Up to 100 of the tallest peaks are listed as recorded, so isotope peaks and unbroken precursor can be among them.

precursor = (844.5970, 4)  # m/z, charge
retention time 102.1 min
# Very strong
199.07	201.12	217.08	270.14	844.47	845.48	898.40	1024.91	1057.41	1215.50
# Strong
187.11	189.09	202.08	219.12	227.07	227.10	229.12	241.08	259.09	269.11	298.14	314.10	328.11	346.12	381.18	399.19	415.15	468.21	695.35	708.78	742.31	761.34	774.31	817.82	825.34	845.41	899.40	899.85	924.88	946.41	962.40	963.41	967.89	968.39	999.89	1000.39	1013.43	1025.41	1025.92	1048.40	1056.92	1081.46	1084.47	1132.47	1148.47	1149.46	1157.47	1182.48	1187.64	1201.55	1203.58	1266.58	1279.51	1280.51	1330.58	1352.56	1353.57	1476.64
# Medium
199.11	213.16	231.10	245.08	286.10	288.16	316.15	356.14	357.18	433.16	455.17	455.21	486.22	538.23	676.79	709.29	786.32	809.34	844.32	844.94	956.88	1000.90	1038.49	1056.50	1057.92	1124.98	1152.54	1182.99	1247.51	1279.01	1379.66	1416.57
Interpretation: SSLSEESVEDSINSNYSMHMADHGTETM(+15.99)DR (prob. 0.98)
Precursor error: -0.6 ppm; Cleavages seen: 12 of 29; From protein: DnaK suppressor protein, putative (CT0312, Q8KFL4); Residues: 57-86; Species: Chlorobaculum tepidum; Neutral mass: 3374.359 Da
Fragment matches: 270.14: b3-H2O+, 898.40: y8-CH4SO+, 1215.50: y11-CH4SO+, 1024.91: y18-CH4SO++, 1057.41: y18++ M+1, 825.34: y7+, 346.12: internal SEE, 1084.47: y10-CH4SO+, 962.40: y8+, 1148.47: y10+, 1279.51: y11+, 761.34: y7-CH4SO+, 1056.92: y18++, 1025.41: y18-CH4SO++ M+1, 328.11: internal SEE-H2O, 298.14: internal ESV-H2O, 1352.56: y12-CH4SO+, 1013.43: y9-CH4SO+, 899.40: y8-CH4SO+ M+1, 1149.46: y10+ M+1, 968.39: y17-CH4SO++ M+1, 1000.39: y17++ M+1, 967.89: y17-CH4SO++, 1353.57: y12-CH4SO+ M+1, 708.78: y12++, 774.31: y13++, 1132.47: b11-H2O+, 1025.92: y18-CH4SO++ M+2, 1280.51: y11+ M+1, 999.89: y17++, 742.31: y13-CH4SO++, 963.41: y8+ M+1, 817.82: y14++, 1048.40: y18-NH3++, 709.29: y12++ M+1, 676.79: y12-CH4SO++, 433.16: internal SEES, 357.18: b4-H2O+, 486.22: b5-H2O+, 288.16: b3+, 1416.57: y12+, 316.15: internal ESV, 1057.92: y18++ M+2, 1000.90: y17++ M+2, 1279.01: y22++, 538.23: y4+, 455.17: internal HMAD

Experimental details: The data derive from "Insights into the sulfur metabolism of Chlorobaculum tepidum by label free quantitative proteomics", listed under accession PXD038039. Sampled organism(s): Chlorobaculum tepidum TLS. The sample: material: whole cell lysate; time: 20 hours post incubation. Enzyme: trypsin. Which fragmentation method? HCD.